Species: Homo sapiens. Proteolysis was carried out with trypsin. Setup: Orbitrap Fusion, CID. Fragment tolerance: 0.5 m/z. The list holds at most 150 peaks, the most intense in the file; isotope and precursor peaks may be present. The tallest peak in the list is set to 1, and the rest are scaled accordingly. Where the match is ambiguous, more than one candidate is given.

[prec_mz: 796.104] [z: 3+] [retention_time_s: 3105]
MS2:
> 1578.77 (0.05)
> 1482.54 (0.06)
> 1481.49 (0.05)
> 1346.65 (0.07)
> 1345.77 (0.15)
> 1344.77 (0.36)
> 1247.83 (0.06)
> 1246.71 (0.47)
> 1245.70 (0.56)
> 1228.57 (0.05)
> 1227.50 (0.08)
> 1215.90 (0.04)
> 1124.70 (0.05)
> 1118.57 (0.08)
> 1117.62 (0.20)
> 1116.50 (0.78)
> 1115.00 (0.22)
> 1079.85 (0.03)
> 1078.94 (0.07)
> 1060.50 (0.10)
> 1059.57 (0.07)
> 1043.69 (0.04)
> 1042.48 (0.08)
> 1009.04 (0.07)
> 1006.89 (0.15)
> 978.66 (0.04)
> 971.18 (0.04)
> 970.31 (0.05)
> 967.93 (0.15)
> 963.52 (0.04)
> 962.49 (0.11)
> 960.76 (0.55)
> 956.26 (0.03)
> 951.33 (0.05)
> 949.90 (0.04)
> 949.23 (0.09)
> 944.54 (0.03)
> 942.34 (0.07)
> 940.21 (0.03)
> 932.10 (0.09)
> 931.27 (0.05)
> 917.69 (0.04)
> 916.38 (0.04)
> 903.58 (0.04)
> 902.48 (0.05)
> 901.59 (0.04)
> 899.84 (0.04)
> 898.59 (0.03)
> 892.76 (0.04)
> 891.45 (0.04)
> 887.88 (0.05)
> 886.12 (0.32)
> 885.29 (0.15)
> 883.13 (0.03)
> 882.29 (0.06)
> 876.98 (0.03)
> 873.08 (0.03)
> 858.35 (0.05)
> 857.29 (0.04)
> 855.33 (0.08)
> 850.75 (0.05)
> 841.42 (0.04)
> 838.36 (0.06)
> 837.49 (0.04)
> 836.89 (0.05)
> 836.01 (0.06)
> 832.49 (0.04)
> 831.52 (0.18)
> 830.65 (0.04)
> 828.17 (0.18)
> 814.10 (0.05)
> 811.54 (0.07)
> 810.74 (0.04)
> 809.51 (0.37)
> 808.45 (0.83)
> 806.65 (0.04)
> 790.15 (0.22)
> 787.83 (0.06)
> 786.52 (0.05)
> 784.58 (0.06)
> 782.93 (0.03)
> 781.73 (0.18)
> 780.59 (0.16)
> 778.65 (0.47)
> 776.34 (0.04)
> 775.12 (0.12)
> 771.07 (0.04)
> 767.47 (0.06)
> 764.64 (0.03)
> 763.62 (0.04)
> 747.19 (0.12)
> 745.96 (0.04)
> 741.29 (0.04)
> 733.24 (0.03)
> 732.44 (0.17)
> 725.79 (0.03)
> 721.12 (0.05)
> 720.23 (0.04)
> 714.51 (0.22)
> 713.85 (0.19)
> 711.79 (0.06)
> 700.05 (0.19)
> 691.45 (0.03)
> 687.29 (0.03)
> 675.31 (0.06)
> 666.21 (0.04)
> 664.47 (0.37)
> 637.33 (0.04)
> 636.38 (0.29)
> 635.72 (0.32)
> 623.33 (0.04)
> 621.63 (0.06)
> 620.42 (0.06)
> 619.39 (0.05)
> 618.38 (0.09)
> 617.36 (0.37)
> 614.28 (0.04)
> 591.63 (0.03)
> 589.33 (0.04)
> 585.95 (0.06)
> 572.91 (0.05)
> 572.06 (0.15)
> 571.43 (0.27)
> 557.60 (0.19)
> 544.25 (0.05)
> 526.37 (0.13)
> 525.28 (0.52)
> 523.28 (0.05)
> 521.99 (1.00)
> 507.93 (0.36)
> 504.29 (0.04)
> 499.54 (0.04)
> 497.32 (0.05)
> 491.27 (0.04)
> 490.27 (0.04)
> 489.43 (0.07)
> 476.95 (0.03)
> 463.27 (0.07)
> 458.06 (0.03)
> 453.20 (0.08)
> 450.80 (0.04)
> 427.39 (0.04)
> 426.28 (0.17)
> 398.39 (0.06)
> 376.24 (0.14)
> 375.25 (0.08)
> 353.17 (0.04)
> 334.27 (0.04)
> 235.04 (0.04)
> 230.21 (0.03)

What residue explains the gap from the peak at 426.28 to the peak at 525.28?
A gap of 99.00 fits valine (V), residue mass 99.07.

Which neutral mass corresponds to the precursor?
Multiplying (m/z − 1.00728) by 3 gives a neutral mass of 2385.290 Da.

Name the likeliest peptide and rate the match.
* (tmt)-PVVPWPHVEGVEVDLESIR (secure, 99%)

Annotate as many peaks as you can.
375.25 = y3 | 426.28 = b2 | 427.39 = b2 isotope | 497.32 = a3 | 504.29 = y4 | 521.99 = b7++ | 525.28 = b3 | 526.37 = b3 isotope | 571.43 = b8++ | 617.36 = y5 | 618.38 = y5 isotope | 635.72 = b9++ | 664.47 = b10++ | 713.85 = b11++ | 732.44 = y6 | 733.24 = y6 isotope | 778.65 = b12++ | 780.59 = a5 | 808.45 = b5 | 809.51 = b5 isotope | 828.17 = b13++ | 831.52 = y7 | 832.49 = y7 isotope | 885.29 = b14++ | 960.76 = y8 | 1006.89 = b16++ | 1042.48 = b7 | 1059.57 = y9 | 1116.50 = y10 | 1117.62 = y10 isotope | 1245.70 = y11 | 1246.71 = y11 isotope | 1344.77 = y12 | 1345.77 = y12 isotope | 1578.77 = y14

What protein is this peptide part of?
N-acetylgalactosaminyltransferase 7 (GALNT7, Q86SF2), residues 68 to 86.

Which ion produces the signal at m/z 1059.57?
The peak at m/z 1059.57 is assigned to y9, which represents the last 9 residues (VEVDLESIR), charge 1+.